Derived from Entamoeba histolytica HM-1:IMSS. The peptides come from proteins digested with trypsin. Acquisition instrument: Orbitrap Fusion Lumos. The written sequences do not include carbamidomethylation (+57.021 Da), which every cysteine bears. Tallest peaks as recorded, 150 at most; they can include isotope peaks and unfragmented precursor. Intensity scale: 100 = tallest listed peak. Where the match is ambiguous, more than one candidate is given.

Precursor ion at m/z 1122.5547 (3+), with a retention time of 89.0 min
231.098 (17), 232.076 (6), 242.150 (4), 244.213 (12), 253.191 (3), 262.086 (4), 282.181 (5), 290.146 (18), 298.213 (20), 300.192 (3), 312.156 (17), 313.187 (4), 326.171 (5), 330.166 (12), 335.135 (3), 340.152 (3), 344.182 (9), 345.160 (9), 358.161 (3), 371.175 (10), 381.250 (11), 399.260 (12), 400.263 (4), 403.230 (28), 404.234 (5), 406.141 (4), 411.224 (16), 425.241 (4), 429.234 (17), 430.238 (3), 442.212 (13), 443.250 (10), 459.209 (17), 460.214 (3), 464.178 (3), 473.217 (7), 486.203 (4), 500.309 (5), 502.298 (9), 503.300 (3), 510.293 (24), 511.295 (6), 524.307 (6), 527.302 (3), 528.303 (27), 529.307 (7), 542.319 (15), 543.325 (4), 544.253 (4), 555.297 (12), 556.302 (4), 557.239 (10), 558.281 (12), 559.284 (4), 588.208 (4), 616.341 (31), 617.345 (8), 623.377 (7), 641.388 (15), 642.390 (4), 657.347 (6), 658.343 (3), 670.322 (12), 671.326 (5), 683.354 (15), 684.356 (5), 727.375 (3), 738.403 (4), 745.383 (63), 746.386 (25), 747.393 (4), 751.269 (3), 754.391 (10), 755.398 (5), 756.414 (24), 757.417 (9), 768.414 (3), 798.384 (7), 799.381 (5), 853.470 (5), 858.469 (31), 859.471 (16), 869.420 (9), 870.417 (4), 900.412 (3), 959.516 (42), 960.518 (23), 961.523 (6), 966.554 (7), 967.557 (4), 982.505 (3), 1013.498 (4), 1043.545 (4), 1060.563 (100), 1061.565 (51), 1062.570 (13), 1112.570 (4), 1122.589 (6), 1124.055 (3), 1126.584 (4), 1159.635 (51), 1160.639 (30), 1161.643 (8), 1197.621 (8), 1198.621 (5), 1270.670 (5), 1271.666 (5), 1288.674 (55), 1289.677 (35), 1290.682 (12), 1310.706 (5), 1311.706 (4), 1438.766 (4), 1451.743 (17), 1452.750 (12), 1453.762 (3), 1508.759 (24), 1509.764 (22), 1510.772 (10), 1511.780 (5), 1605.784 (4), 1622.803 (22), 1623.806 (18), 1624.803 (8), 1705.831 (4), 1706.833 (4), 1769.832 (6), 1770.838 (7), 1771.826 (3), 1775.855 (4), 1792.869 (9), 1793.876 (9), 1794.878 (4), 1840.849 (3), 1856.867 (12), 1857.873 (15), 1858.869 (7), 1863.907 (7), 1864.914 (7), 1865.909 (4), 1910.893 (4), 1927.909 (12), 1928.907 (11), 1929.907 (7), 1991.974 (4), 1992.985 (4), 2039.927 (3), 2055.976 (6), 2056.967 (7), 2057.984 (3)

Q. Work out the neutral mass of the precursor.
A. In daltons, 3364.642, from (m/z − 1.00728) × 3.

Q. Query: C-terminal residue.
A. R, that is, arginine.

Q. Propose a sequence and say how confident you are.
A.
1. VVVTEIDPICALQASM(+15.99)NGYEVTTIENVLDR: 99%

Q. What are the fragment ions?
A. y2 290.15 | y3 403.23 | y4 502.30 | y5 616.34 | y6 745.38 | y7 858.47 | y8 959.52 | y9 1060.56 | y10 1159.64 | y11 1288.67 | y12 1451.74 | y13 1508.76 | y14 1622.80 | y15 1769.83 | y16 1856.87 | y17 1927.91 | y18 2055.98 | b3 298.21 | b4 399.26 | b5 528.30 | b6 641.39 | b7 756.41 | b8 853.47 | b9 966.55 | b10 1126.58 | b11 1197.62 | b12 1310.71 | b13 1438.77 | y6-H2O 727.38 | y9-NH3 1043.55 | y11-H2O 1270.67 | y14-NH3 1605.78 | y15-CH4SO 1705.83 | y16-CH4SO 1792.87 | y17-CH4SO 1863.91 | y17-NH3 1910.89 | y18-CH4SO 1991.97 | b4-H2O 381.25 | b5-H2O 510.29 | b6-H2O 623.38 | b7-H2O 738.40 | a5 500.31 | int. TE 231.10 | int. CA 232.08 | int. LQ 242.15 | int. M(+15.99)N 262.09 | int. VVT-H2O 282.18 | int. VVT 300.19 | int. VTE-H2O 312.16 | int. ALQ 313.19 | int. IDP 326.17 | int. VTE 330.17 | int. NGY 335.14 | int. EID-H2O 340.15 | int. TEI 344.18 | int. ICA 345.16 | int. EID 358.16 | int. PIC 371.18 | int. SM(+15.99)NG 406.14 | int. VVTE 429.23 | int. PICA 442.21 | int. VTEI 443.25 | int. TEID 459.21 | int. NGYE 464.18 | int. CALQ 473.22 | int. DPIC 486.20 | int. PICAL 555.30 | int. PICALQ 683.35 | b4+i 400.26 | y3+i 404.23 | int. VVTE+i 430.24 | int. TEID+i 460.21 | y4+i 503.30 | b5-H2O+i 511.30 | b5+i 529.31 | int. PICAL+i 556.30 | y5+i 617.35 | b6+i 642.39 | int. PICALQ+i 684.36 | y6+i 746.39 | y6+2i 747.39 | b7+i 757.42 | y7+i 859.47 | y8+i 960.52 | y8+2i 961.52 | b9+i 967.56 | y9+i 1061.57 | y9+2i 1062.57 | y10+i 1160.64 | y10+2i 1161.64 | b11+i 1198.62 | y11-H2O+i 1271.67 | y11+i 1289.68 | y11+2i 1290.68 | b12+i 1311.71 | y12+i 1452.75 | y12+2i 1453.76 | y13+i 1509.76 | y13+2i 1510.77 | y13+3i 1511.78 | y14+i 1623.81 | y14+2i 1624.80 | y15-CH4SO+i 1706.83 | y15+i 1770.84 | y15+2i 1771.83 | y16-CH4SO+i 1793.88 | y16-CH4SO+2i 1794.88 | y16+i 1857.87 | y16+2i 1858.87 | y17-CH4SO+i 1864.91 | y17-CH4SO+2i 1865.91 | y17+i 1928.91 | y17+2i 1929.91 | y18-CH4SO+i 1992.99 | y18+i 2056.97 | y18+2i 2057.98

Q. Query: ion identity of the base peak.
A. At m/z 1060.563: y9, corresponding to the last 9 residues (TTIENVLDR), charge 1+.

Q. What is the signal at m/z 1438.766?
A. m/z 1438.766 is due to b13, that is, the first 13 residues (VVVTEIDPICALQ), charge 1+.